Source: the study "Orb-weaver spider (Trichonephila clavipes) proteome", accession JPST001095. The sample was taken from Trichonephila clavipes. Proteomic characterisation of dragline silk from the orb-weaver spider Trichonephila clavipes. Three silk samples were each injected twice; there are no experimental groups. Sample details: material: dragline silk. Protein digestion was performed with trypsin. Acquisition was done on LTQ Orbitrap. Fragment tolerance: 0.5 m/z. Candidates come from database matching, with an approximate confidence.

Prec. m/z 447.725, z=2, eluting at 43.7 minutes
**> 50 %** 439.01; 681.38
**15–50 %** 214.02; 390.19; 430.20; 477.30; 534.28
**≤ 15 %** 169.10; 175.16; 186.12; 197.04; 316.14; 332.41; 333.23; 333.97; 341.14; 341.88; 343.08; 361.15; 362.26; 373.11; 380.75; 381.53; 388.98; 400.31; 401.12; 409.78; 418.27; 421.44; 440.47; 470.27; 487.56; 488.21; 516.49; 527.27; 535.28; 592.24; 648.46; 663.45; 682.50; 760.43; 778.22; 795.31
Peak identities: 197.04 = b2-NH3 | 214.02 = b2 | 341.14 = y7++ | 361.15 = b3 | 362.26 = b3 isotope | 390.19 = y4 | 401.12 = b4-NH3 | 439.01 = p-H2O++ | 477.30 = y5 | 488.21 = b5-NH3 | 534.28 = y6 | 535.28 = y6 isotope | 663.45 = y7-H2O | 681.38 = y7 | 682.50 = y7 isotope | 795.31 = y8
First choice: VNFGSGGTR [99%]
Modified residues: none
Calculated monoisotopic mass: 893.4355 Da
Explained intensity: 83%
Cleavages seen: 5 of 8
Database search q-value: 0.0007
Taxon: Trichonephila clavipes
Order taken from the database: G6-R9